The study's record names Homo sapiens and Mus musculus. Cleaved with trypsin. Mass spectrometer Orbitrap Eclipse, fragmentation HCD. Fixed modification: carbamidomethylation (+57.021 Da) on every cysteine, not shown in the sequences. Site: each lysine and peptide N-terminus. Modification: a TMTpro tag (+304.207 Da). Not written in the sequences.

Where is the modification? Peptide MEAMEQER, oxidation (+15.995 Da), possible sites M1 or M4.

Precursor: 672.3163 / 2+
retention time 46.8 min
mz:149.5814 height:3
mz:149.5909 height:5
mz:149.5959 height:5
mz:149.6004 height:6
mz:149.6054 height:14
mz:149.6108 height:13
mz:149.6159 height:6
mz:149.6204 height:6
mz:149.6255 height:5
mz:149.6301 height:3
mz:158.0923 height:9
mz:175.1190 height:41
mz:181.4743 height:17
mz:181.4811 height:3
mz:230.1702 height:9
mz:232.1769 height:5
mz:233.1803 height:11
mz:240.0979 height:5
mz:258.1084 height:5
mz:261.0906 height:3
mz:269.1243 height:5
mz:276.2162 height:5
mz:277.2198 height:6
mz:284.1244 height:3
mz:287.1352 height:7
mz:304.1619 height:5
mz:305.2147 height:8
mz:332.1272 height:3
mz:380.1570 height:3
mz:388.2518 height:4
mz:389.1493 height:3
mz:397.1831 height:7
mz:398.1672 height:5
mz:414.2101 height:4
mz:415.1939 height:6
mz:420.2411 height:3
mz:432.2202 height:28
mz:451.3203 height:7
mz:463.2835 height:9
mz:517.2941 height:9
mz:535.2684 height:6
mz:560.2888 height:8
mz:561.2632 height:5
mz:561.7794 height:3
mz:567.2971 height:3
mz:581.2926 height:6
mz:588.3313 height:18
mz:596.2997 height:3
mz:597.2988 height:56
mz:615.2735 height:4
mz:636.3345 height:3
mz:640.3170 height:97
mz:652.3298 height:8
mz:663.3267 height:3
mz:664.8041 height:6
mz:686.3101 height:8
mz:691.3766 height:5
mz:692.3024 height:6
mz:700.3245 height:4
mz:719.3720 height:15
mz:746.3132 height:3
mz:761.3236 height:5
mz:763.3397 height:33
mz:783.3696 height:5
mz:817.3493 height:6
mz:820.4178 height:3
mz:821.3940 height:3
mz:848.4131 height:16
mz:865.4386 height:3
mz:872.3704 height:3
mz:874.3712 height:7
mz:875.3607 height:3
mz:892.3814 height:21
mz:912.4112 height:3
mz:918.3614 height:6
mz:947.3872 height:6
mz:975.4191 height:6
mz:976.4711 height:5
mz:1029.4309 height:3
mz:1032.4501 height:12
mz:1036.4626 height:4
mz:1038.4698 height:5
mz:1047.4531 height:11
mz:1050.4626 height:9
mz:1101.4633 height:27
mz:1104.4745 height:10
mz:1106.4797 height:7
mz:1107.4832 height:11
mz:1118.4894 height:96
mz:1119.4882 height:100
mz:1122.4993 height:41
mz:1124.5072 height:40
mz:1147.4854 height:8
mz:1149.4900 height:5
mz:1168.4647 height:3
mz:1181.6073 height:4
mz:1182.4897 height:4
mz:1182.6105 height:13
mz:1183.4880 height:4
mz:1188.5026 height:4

What is seen for b(3) at 652.3298, y(6) at 763.3397 and y(7) at 892.3814 fits M1 and does not fit M4. Site: M1. Peptide: M[Oxidation]EAMEQER.

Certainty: 0.99
Assigned peaks: {"175.1190": "y(1)", "304.1619": "y(2)", "432.2202": "y(3)", "561.2632": "y(4)", "692.3024": "y(5)", "763.3397": "y(6)", "892.3814": "y(7)", "581.2926": "b(2)", "652.3298": "b(3)", "783.3696": "b(4)", "912.4112": "b(5)", "158.0923": "y(1)-NH3", "287.1352": "y(2)-NH3", "414.2101": "y(3)-H2O", "415.1939": "y(3)-NH3", "746.3132": "y(6)-NH3", "874.3712": "y(7)-H2O", "875.3607": "y(7)-NH3", "517.2941": "b(2)-CH4SO", "588.3313": "b(3)-CH4SO", "719.3720": "b(4)-CH4SO", "848.4131": "b(5)-CH4SO", "976.4711": "b(6)-CH4SO", "640.3170": "precursor-CH4SO 2+", "305.2147": "tag ion"}